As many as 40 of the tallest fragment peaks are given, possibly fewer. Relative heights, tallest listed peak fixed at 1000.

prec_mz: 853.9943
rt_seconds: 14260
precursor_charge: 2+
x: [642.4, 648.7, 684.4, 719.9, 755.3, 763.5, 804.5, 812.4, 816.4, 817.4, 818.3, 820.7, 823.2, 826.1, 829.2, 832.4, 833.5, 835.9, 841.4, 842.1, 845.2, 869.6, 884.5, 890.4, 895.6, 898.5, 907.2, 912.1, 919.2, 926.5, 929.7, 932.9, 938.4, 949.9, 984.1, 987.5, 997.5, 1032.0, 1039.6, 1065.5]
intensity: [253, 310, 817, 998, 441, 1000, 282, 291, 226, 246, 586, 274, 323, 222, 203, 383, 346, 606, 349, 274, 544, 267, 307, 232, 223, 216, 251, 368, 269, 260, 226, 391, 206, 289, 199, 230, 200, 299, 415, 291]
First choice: (+229.16)-TVIVLGGGISGLAASY, probable, 85%
Theoretical neutral mass: 1705.9817 Da; Precursor mass error: -4.5 ppm; Bonds covered: 6 of 15; Protein match: Amine oxidase (Ppox, D3ZVN7); Position in protein: 4-19; Cleavage: one end was not made by the enzyme
Peak assignments: {"b4+": 642.4, "b5+": 755.3, "b6+": 812.4, "prec-H2O++": 845.2, "b7+": 869.6, "b8+": 926.5, "b9+": 1039.6, "y12+": 1065.5}

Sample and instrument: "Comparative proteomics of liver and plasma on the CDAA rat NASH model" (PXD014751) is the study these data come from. The sample under study is from Rattus norvegicus. Experimental condition: strain: Han Wistar (RjHan:WI); time: 12 weeks on diet; diet: CDAA and CSAA animals mixed in one TMT plex. Proteolytic enzyme: trypsin. Setup: Orbitrap Fusion Lumos, CID. MS2 resolution: low (0.5 m/z tolerance).